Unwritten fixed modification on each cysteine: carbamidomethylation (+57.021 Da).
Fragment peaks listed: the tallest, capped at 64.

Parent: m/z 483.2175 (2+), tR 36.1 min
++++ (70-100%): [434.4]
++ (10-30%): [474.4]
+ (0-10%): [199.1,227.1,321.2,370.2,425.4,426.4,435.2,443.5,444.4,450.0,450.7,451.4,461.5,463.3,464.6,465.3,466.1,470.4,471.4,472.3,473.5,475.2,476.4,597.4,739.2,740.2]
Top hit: IIS[Phospho]AHGCK - high
Mods: phosphorylation on S3; Elemental formula: C37H65N12O14PS; Precursor error: +0.3 ppm; Share of listed intensity explained: 65%; Bonds covered: 1 of 7; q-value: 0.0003; Species: Mus musculus; Order taken from the database: S3-K8
Fragment assignments: p-H3PO4(2+) (434.4), p-H2O(2+) (474.4), y6 (739.2), y6 isotope (740.2)

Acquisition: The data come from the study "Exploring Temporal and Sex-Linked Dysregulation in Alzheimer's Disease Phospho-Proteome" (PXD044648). Taxonomy: Mus musculus. Hippocampus lysed in 2% SDS with protease/phosphatase inhibitors, FASP digestion with LysC/trypsin, C18 desalting, TiO2 phosphopeptide enrichment; 300 ng injected, randomized; NanoAcquity UPLC with Orbitrap Elite LC-MS/MS. Sample details: material: hippocampus; time: 9 months of age; extract: TiO2-enriched phosphopeptides. Cleaved with trypsin. These are CID spectra acquired on LTQ Orbitrap Elite. MS2 resolution: low (0.5 m/z tolerance).